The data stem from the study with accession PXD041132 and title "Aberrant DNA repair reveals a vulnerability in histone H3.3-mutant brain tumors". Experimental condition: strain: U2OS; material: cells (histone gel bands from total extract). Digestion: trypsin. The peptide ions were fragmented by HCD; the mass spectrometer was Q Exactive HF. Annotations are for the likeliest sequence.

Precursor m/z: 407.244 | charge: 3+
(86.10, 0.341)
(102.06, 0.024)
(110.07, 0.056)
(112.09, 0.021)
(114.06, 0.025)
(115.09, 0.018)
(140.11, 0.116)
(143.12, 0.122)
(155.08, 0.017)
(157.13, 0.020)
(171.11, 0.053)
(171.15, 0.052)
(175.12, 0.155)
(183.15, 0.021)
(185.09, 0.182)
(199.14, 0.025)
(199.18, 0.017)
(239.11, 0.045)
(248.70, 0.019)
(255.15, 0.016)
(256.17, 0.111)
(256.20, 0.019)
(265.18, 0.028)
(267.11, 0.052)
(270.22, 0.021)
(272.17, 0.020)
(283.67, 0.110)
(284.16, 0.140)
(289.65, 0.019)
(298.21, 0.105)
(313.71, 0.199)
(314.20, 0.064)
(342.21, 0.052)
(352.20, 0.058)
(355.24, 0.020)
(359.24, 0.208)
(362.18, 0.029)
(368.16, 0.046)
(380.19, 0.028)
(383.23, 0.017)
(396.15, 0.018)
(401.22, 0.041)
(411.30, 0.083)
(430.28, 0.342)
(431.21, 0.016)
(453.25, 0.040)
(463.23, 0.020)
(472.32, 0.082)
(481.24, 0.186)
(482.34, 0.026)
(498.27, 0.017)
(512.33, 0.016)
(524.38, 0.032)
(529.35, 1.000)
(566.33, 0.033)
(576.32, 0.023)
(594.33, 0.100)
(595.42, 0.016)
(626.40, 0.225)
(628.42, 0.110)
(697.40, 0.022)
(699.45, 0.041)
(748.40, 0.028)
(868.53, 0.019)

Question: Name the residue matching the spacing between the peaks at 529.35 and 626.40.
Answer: Gap of 97.05 observed, consistent with residue mass 97.05 for proline (P).

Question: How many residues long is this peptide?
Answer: It has 10 residues.

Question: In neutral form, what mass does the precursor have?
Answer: 1218.710 Da, obtained as 3 × (m/z − 1.00728).

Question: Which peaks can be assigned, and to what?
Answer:
* 175.12 = y1 +R
* 359.24 = y2 +K[Propionyl]
* 472.32 = y3 +I
* 529.35 = y4 +G
* 265.18 = y4++
* 626.40 = y5 +P
* 313.71 = y5++
* 868.53 = y7 +EL
* 352.20 = b3 +LTH
* 481.24 = b4 +E
* 594.33 = b5 +L
* 748.40 = b7 +PG
* 342.21 = y2-NH3
* 512.33 = y4-NH3
* 463.23 = b4-H2O
* 576.32 = b5-H2O
* 453.25 = a4
* 566.33 = a5
* 143.12 = int(GI-CO)
* 155.08 = int(PG)
* 171.11 = int(GI)
* 239.11 = int(TH)
* 267.11 = int(HE)
* 270.22 = int(IK[Propionyl]-CO)
* 298.21 = int(IK[Propionyl])
* 355.24 = int(GIK[Propionyl])
* 362.18 = int(HEL-H2O)
* 368.16 = int(THE)
* 380.19 = int(HEL)
* 86.10 = imm. L/I
* 102.06 = imm. E
* 110.07 = imm. H
* 112.09 = imm. R-NH3

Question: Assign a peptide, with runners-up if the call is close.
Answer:
1. LTHELPGIK[Propionyl]R	good